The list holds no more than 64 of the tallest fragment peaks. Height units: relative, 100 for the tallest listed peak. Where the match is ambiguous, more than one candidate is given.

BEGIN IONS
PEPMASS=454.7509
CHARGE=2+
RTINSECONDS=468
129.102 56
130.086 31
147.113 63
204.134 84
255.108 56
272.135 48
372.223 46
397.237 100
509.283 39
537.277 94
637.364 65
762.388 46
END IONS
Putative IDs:
- DRPPAPAGK | confident
Mods: none
Chemical formula: C39H65N13O12
Calculated mass: 907.4876 Da
Mass error: -0.3 ppm
Source protein: Protein-methionine-sulfoxide reductase catalytic subunit MsrP (msrP, Q8XB74)
Taxon: Escherichia coli
Termini: one end was not made by the enzyme
Interpreted peaks:
129.102,y1-H2O
130.086,y1-NH3
147.113,y1
204.134,y2
255.108,b2-NH3
272.135,b2
372.223,y4
397.237,y8++
509.283,a5
537.277,b5
637.364,y7
762.388,b8

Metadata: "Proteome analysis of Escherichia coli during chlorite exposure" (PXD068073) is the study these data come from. Derived from Escherichia coli. Enzymatic digestion was performed using trypsin. The measurements were made on Orbitrap Astral.